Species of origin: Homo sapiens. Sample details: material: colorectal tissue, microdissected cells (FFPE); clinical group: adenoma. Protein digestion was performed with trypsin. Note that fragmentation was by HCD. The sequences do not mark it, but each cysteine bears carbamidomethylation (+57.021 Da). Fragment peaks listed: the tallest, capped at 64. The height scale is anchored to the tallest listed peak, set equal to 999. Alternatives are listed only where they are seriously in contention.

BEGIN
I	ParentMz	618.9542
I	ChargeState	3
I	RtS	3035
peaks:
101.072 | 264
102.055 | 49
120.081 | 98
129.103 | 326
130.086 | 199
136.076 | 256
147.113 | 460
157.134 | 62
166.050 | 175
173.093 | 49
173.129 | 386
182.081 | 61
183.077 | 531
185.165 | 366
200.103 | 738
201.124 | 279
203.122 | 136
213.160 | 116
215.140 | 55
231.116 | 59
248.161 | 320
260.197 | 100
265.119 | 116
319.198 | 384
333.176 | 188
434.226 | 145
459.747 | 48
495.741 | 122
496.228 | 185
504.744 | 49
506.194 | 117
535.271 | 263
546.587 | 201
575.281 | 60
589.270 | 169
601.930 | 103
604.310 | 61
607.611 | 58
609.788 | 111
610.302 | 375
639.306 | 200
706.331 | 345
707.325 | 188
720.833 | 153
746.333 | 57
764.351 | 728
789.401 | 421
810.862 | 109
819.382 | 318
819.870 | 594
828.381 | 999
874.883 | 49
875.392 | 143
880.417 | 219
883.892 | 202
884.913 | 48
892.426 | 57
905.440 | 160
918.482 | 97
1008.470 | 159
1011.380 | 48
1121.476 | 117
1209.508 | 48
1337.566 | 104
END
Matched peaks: 147.113: y1, 248.161: y2, 319.198: y3, 434.226: y4, 535.271: y5, 764.351: y7, 639.306: y11 2+, 720.833: y12 2+, 828.381: y14 2+, 200.103: b2, 129.103: y1-H2O, 130.086: y1-NH3, 746.333: y7-H2O, 819.382: y14-H2O 2+, 819.870: y14-NH3 2+, 883.892: y15-NH3 2+, 183.077: b2-NH3, 173.093: internal AT, 101.072: Q immonium, 102.055: E immonium, 136.076: Y immonium
Potential peptides:
1. AQQSYERLDNDTN(+0.98)ATK [99%]
Modified residues: deamidation on N13; Bond coverage: 9 of 15; Stretches of unproven order: A1-Q2, Q3-S4, E6-D9, N10-D11